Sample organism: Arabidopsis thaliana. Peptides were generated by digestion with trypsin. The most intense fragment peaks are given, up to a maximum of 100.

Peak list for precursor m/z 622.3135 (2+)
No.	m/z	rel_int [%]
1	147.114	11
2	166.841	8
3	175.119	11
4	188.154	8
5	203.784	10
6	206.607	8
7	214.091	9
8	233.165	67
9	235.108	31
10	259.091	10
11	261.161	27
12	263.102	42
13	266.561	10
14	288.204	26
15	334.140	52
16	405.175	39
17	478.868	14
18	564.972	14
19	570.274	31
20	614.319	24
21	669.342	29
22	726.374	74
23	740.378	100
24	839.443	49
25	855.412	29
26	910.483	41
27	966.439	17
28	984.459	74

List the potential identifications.
DFAAVAVGSNHR
Posterior probability: 99%

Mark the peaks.
| m/z | ion |
|---|---|
| 175.119 | y1 |
| 235.108 | a2 |
| 263.102 | b2 |
| 334.140 | b3 |
| 405.175 | b4 |
| 570.274 | y5 |
| 669.342 | y6 |
| 740.378 | y7 |
| 839.443 | y8 |
| 910.483 | y9 |

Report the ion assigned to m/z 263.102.
m/z 263.102 is labelled b2, which refers to the first 2 residues (DF), charge 1+.

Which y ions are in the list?
y1, y5, y6, y7, y8 and y9.